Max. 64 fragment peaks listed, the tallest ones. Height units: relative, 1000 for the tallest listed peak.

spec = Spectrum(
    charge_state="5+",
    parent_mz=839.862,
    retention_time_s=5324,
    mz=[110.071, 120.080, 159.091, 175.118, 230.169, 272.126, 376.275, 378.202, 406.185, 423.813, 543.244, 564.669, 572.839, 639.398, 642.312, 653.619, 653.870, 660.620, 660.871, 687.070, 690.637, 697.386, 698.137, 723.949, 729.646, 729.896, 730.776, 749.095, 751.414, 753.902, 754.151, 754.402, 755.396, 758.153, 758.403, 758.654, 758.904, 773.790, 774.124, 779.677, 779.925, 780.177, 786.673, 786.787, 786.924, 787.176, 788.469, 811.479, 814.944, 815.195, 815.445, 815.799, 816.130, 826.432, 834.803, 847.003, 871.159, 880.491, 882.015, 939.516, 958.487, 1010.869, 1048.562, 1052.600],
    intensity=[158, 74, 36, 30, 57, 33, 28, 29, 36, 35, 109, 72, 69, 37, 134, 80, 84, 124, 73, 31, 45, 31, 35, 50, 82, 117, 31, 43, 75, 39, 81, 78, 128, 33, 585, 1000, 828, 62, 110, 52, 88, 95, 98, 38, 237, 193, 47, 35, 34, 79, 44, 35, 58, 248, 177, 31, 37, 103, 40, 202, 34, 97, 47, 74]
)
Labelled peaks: 110.071 (imm(H)), 120.080 (imm(F)), 175.118 (y1), 230.169 (intact tag), 272.126 (y4(2+)), 378.202 (y6(2+)), 406.185 (y3), 543.244 (y4), 572.839 (b6(2+)), 642.312 (y5), 687.070 (b12(3+)), 749.095 (b14(3+)), 751.414 (b9(2+)), 755.396 (y6), 786.787 (b15(3+)), 815.799 (b16(3+)), 816.130 (b16(3+) M+1), 826.432 (y7), 834.803 (b17(3+)), 880.491 (b18(3+)), 939.516 (y8), 1010.869 (b21(3+)), 1048.562 (b22(3+)), 1052.600 (y9)
Proposed sequence: [+229.1629]-NISQK[+229.1629]DIEDSIK[+229.1629]GELSGHFEDLLLAIVHC[+57.0215]AR (prob. 0.99)
Modified residues: a TMT 6/10/11-plex tag on the N-terminus, a TMT 6/10/11-plex tag on K5, a TMT 6/10/11-plex tag on K12 and carbamidomethylation on C29
Molecular formula: C176[13C]12H307N46[15N]3O56S
Calculated mass: 4194.2716 Da
Matched intensity: 30%
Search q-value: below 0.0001
Source protein: Annexin A3 (Anxa3, O35639)
Protein positions: 218-248
Residues whose order the peaks leave open: N1-D6, I7-D9, S10-K12, G13-E14, F19-D21, C29-A30

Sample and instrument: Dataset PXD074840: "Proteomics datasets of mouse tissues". The sample material stems from Mus musculus. The sample: strain: C57BL/6N; sex: male and female mixed in TMT set. The proteins had been digested by trypsin. For these measurements the instrument was Orbitrap Exploris 240 and fragmentation was done by HCD.